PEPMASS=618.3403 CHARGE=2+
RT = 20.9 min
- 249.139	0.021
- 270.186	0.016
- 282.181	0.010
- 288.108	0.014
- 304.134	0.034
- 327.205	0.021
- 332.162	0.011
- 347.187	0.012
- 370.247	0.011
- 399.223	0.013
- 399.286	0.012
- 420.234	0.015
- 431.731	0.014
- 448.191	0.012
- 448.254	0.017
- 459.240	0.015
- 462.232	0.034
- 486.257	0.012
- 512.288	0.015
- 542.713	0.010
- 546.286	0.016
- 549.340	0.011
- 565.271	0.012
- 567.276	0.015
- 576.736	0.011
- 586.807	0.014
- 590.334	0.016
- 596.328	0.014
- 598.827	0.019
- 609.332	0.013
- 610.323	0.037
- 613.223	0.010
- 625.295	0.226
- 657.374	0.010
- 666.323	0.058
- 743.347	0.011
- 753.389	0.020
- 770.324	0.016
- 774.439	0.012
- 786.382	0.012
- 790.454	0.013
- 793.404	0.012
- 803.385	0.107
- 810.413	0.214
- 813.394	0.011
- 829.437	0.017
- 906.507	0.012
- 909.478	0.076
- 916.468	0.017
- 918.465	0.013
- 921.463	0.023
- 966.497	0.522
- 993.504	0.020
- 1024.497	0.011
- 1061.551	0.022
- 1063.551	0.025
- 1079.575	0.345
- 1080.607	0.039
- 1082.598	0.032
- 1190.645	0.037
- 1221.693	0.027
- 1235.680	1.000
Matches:
#1 GVIGVK[+57.0215]YATDR (moderate)
Precursor neutral mass: 1234.666 Da
What each peak is: 270.186 (b3+), 327.205 (b4+), 448.254 (int. VK[+57.0215]Y), 462.232 (y4+), 609.332 (p-H2O++), 625.295 (y5+), 774.439 (b7+), 810.413 (y6+), 909.478 (y7+), 966.497 (y8+), 1061.551 (b10+), 1079.575 (y9+), 1235.680 (p+)

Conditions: The biological source of the sample is Flavobacterium johnsoniae. Enzyme used for proteolysis: trypsin. The peptides were measured on timsTOF Pro.